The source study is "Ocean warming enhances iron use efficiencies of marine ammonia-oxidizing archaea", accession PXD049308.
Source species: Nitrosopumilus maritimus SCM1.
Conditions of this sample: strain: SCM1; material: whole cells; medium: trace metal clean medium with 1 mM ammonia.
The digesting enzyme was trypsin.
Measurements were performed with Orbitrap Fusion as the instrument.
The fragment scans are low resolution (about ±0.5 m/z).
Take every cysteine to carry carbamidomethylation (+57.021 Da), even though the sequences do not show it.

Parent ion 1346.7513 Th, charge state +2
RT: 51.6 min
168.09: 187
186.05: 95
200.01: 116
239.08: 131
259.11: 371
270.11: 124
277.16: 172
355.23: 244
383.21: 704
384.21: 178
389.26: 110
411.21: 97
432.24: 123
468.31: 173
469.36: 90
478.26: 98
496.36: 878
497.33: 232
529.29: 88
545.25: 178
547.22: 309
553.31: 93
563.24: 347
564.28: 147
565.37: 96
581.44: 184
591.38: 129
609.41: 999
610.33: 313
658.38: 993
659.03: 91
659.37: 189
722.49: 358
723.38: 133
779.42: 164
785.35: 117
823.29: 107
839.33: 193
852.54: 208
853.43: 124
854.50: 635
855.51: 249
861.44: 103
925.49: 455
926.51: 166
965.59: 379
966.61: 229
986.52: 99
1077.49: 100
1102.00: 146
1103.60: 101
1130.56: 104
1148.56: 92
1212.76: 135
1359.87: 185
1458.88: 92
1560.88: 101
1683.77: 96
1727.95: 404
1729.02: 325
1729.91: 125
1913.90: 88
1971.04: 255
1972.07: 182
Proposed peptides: {"IPTAIIIGGEPATVFSSIAPVPEGLDK": 0.99}
Mods: none; Formula: C124H202N28O38; Calculated monoisotopic mass: 2691.4735 Da; Error: +5.4 ppm; Share of listed intensity explained: 67%; Cleavages seen: 13 of 26; Protein: UbiD family decarboxylase (Nmar_0555, A9A238); Position in protein: 205-231; Protein's organism: Nitrosopumilus maritimus; Stretches of unproven order: I1-A4, G9-E10, P11-T13, S16-I18, P20-V21, P22-E23, G24-K27
Fragment assignments: 432.24 y4 | 658.38 y6 +PE | 854.50 y8 +PV | 925.49 y9 +A | 1212.76 y12 +SSI | 1359.87 y13 +F | 1458.88 y14 +V | 1727.95 y17 +PAT | 1913.90 y19 +GE | 1971.04 y20 +G | 383.21 b4 | 496.36 b5 +I | 609.41 b6 +I | 722.49 b7 +I | 779.42 b8 +G | 965.59 b10 +GE | 478.26 b5-H2O | 591.38 b6-H2O | 355.23 a4 | 468.31 a5 | 581.44 a6 | 384.21 b4 isotope | 497.33 b5 isotope | 610.33 b6 isotope | 723.38 b7 isotope | 855.51 y8 isotope | 926.51 y9 isotope | 966.61 b10 isotope | 1729.02 y17 isotope | 1972.07 y20 isotope